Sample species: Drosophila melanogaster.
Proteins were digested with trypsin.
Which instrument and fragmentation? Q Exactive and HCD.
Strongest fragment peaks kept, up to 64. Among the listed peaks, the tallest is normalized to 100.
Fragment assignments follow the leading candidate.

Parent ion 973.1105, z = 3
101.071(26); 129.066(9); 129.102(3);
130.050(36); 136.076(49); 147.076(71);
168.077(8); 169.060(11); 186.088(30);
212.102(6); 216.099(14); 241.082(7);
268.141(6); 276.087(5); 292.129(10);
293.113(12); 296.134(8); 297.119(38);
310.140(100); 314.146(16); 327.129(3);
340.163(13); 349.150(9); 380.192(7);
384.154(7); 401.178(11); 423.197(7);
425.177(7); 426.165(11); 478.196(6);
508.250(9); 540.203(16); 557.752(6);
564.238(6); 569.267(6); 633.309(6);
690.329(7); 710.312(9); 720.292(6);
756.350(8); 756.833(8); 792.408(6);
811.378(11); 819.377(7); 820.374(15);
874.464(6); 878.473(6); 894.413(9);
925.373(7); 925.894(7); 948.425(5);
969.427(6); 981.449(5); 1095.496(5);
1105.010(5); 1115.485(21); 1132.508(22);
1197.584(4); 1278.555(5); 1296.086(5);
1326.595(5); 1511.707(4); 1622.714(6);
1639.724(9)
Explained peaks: 101.071 (a1+) | 129.066 (y1-H2O+) | 130.050 (y1-NH3+) | 136.076 (imm Y) | 147.076 (y1+) | 168.077 (b2-H2O+) | 169.060 (b2-NH3+) | 186.088 (b2+) | 212.102 (internal PN) | 216.099 (internal QS) | 292.129 (y2-H2O+) | 293.113 (y2-NH3+) | 296.134 (b3-H2O+) | 297.119 (b3-NH3+) | 310.140 (y2+) | 314.146 (b3+) | 340.163 (internal QPN) | 349.150 (internal GYQ) | 380.192 (internal PPGQ) | 401.178 (internal QSQG) | 425.177 (b4-H2O+) | 426.165 (b4-NH3+) | 478.196 (y4-NH3+) | 508.250 (internal PPGQQ) | 540.203 (b6-NH3+) | 557.752 (b10-H2O++) | 569.267 (internal PNQTQ) | 710.312 (y6+) | 720.292 (b7+) | 756.350 (b14++) | 811.378 (b15-H2O++) | 820.374 (b15++) | 981.449 (b18-NH3++) | 1095.496 (b20-H2O++) | 1115.485 (b10-NH3+) | 1132.508 (b10+) | 1278.555 (y11+) | 1296.086 (b24-NH3++) | 1326.595 (b12+) | 1511.707 (b14+) | 1622.714 (b15-NH3+)
Sequence: QGQEGGYQQRPPGQQPNQTQSQGQYQ (probable)
Elemental formula: C120H181N41O45
Bonds covered: 10 of 25
Protein's organism: Drosophila melanogaster
Neutral mass: 2916.310 Da
Order not shown by the fragments: Q1-G2, E4-Y7, Q8-R10, G13-Q14, P16-Q20, S21-Q24